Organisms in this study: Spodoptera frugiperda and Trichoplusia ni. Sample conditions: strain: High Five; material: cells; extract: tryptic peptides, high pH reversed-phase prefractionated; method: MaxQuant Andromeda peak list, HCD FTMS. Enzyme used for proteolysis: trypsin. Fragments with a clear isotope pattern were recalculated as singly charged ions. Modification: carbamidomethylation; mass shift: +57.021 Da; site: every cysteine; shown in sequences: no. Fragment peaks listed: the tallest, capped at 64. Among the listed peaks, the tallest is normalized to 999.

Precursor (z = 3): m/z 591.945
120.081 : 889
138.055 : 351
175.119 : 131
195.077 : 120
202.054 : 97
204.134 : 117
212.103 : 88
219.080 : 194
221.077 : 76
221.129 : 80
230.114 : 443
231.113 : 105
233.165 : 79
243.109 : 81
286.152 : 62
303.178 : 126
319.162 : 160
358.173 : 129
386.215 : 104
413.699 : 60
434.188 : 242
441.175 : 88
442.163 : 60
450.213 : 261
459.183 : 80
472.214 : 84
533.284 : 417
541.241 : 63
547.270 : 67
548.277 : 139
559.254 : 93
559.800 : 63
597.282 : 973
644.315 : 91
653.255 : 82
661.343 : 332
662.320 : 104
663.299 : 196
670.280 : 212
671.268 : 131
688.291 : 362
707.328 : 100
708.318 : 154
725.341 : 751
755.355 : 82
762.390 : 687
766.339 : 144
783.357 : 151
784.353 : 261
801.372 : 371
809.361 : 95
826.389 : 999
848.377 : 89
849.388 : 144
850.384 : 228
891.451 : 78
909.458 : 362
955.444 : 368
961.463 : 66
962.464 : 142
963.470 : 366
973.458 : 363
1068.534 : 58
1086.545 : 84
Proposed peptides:
  TQQNSELFTQFM[Oxidation]QR, probability 0.99
Chemical formula: C75H116N22O26S | Monoisotopic mass: 1772.8152 Da | Explained intensity: 70% | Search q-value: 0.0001 | Protein match: Ubiquilin-4 (LOC113503585, A0A7E5WL69) | Taxon: Trichoplusia ni | Order taken from the database: T1-Q2, S5-E6
Peak labels:
120.081 : 889 <imm F>
138.055 : 351 <?>
175.119 : 131 <y1>
195.077 : 120 <?>
202.054 : 97 <?>
204.134 : 117 <?>
212.103 : 88 <b2-H2O>
219.080 : 194 <?>
221.077 : 76 <?>
221.129 : 80 <?>
230.114 : 443 <b2>
231.113 : 105 <?>
233.165 : 79 <?>
243.109 : 81 <int(QN)>
286.152 : 62 <y2-NH3>
303.178 : 126 <y2>
319.162 : 160 <?>
358.173 : 129 <b3>
386.215 : 104 <y3-CH4SO>
413.699 : 60 <y6++>
434.188 : 242 <?>
441.175 : 88 <?>
442.163 : 60 <?>
450.213 : 261 <y3>
459.183 : 80 <int(QNSE)>
472.214 : 84 <b4>
533.284 : 417 <y4-CH4SO>
541.241 : 63 <b5-H2O>
547.270 : 67 <?>
548.277 : 139 <?>
559.254 : 93 <?>
559.800 : 63 <?>
597.282 : 973 <y4>
644.315 : 91 <?>
653.255 : 82 <?>
661.343 : 332 <y5-CH4SO>
662.320 : 104 <?>
663.299 : 196 <?>
670.280 : 212 <b6-H2O>
671.268 : 131 <b6-NH3>
688.291 : 362 <b6>
707.328 : 100 <?>
708.318 : 154 <y5-NH3>
725.341 : 751 <y5>
755.355 : 82 <?>
762.390 : 687 <y6-CH4SO>
766.339 : 144 <?>
783.357 : 151 <?>
784.353 : 261 <b7-NH3>
801.372 : 371 <b7>
809.361 : 95 <y6-NH3>
826.389 : 999 <y6>
848.377 : 89 <?>
849.388 : 144 <?>
850.384 : 228 <?>
891.451 : 78 <?>
909.458 : 362 <y7-CH4SO>
955.444 : 368 <y7-H2O>
961.463 : 66 <?>
962.464 : 142 <?>
963.470 : 366 <?>
973.458 : 363 <y7>
1068.534 : 58 <y8-H2O>
1086.545 : 84 <y8>